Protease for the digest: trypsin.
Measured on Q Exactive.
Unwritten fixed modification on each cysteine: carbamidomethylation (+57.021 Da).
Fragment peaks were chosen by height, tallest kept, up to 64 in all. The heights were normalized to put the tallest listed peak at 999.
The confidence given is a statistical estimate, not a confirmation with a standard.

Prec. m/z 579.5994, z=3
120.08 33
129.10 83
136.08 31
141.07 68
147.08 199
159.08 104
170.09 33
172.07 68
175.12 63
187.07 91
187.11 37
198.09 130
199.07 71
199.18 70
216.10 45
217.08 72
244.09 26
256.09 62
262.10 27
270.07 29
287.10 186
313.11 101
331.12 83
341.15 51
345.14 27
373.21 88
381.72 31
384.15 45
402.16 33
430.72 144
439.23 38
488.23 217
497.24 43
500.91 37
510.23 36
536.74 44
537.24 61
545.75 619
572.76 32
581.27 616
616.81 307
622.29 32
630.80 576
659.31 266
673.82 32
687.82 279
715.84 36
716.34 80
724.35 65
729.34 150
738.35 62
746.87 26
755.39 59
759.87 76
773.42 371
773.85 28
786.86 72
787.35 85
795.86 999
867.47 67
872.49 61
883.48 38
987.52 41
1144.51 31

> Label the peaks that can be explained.
imm. F: 120.08
internal GT-H2O: 141.07
y2: 147.08
internal GT: 159.08
internal DA: 187.07
internal GGT-H2O: 198.09
internal TD-H2O: 199.07
internal GGT: 216.10
internal TD: 217.08
y3-H2O: 244.09
y3: 262.10
internal GGTD: 331.12
y4-H2O: 345.14
b6++: 373.21
y5-H2O: 402.16
b7++: 430.72
b8++: 488.23
b9-H2O++: 536.74
b9-NH3++: 537.24
b9++: 545.75
b10-NH3++: 572.76
b10++: 581.27
b11-NH3++: 622.29
b11++: 630.80
b12++: 659.31
b13++: 687.82
b14-H2O++: 729.34
b14++: 738.35
b15-H2O++: 786.86
b15-NH3++: 787.35
b15++: 795.86
b10-NH3: 1144.51

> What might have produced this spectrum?
RFGLRDDDDAVGGTDAG
P(correct): 0.99

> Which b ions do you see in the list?
b6, b7, b8, b9, b10, b11, b12, b13, b14 and b15.